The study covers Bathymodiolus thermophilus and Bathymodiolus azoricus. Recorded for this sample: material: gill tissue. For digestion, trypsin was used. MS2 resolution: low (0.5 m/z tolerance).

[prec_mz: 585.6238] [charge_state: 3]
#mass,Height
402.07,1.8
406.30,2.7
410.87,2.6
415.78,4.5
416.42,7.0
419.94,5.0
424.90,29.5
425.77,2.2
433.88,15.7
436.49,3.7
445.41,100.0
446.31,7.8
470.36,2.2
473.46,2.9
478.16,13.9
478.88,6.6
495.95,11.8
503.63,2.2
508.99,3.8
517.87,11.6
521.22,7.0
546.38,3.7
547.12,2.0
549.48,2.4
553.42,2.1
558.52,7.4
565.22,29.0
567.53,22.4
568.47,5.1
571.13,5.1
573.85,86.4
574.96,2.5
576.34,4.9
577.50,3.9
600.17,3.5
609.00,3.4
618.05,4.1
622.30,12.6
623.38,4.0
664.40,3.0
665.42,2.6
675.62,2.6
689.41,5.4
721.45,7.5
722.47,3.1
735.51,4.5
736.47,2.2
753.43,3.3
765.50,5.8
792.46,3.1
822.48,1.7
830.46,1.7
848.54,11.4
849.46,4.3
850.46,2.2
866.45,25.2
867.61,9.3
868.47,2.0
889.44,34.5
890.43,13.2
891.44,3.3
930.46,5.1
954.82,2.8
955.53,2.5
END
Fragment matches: 406.30 is y4 | 521.22 is y5 | 622.30 is y6 | 721.45 is y7 | 792.46 is y8 | 889.44 is y9 | 445.41 is y9^2 | 495.95 is y10^2 | 664.40 is b7 | 765.50 is b8 | 866.45 is b9 | 433.88 is b9^2 | 517.87 is b11^2 | 567.53 is b12^2 | 848.54 is b9-18 | 424.90 is b9-18^2 | 623.38 is y6 iso1 | 722.47 is y7 iso1 | 849.46 is b9-18 iso1 | 867.61 is b9 iso1 | 890.43 is y9 iso1
Peptide matches: {"AGHDAVLTTPAVTDN(+0.98)GSK": "probable, 85%", "anything else": "outside chance, 15%"}
Modified residues: deamidation on N15
Elemental formula: C73H119N21O29
Calculated monoisotopic mass: 1753.8483 Da
Matched intensity: 55%
Bond coverage: 8 of 17
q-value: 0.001
Neutral mass: 1753.850 Da
Stretches of unproven order: A1-L7, N15-K18